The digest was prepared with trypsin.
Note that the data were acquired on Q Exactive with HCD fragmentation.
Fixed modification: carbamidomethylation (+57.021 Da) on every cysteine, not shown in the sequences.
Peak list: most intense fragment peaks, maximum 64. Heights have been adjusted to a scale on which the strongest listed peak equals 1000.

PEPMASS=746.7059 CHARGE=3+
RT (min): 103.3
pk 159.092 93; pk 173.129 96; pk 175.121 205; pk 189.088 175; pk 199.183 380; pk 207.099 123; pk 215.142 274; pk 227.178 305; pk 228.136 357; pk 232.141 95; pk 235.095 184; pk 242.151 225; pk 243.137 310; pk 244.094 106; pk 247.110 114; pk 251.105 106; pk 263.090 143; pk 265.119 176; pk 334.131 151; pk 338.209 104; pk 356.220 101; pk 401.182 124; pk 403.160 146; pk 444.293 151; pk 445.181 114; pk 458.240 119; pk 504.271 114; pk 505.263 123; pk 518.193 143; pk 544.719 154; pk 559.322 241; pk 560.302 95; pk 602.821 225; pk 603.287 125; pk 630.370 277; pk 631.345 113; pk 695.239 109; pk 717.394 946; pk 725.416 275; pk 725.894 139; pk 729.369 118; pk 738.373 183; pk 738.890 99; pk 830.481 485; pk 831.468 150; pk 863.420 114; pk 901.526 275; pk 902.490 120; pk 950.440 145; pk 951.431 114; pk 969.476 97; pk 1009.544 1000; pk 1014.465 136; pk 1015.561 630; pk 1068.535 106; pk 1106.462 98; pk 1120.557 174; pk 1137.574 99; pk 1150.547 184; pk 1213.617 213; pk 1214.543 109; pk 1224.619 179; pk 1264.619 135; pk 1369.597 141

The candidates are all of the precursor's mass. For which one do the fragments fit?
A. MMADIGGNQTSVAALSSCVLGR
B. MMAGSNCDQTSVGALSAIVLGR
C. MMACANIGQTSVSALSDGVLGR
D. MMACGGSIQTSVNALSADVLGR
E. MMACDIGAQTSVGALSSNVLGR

Candidate D: MMACGGSIQTSVNALSADVLGR. How many b and y ions match? 6 for A, 5 for B, 6 for C, 11 for D and 5 for E.

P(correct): 99%
Matched peaks: 175.121 (y1+); 232.141 (y2+); 444.293 (y4+); 559.322 (y5+); 630.370 (y6+); 717.394 (y7+); 830.481 (y8+); 901.526 (y9+); 1015.561 (y10+); 263.090 (b2+); 334.131 (b3+); 695.239 (b7+); 1106.462 (b11-H2O+); 235.095 (a2+)